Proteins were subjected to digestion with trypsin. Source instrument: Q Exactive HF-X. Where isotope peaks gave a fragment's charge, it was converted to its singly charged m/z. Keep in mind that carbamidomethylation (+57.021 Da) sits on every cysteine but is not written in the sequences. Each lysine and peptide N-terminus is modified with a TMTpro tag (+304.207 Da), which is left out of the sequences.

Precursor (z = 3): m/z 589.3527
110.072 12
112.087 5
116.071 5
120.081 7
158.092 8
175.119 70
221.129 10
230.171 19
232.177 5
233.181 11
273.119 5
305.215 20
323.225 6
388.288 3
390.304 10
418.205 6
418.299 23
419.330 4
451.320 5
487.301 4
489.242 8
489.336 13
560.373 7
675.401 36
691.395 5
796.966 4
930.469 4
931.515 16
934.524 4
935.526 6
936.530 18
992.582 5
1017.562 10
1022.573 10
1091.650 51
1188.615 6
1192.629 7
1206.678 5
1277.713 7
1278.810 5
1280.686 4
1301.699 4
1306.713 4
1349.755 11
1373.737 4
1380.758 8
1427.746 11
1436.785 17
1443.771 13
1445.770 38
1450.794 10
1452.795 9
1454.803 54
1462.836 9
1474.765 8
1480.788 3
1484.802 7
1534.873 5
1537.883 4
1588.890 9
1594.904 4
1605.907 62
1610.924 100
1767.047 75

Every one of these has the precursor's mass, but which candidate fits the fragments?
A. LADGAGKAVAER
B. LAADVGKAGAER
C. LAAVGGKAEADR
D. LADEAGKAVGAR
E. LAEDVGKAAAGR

Option B: LAADVGKAGAER.

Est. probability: 0.99
Fragment assignments: 112.087 Imm-R-17; 158.092 y1-17; 175.119 y1; 305.215 tag ion; 390.304 a1; 418.299 b1; 489.336 b2; 560.373 b3; 675.401 b4; 992.582 y7; 1091.650 y8; 1206.678 y9; 1277.713 y10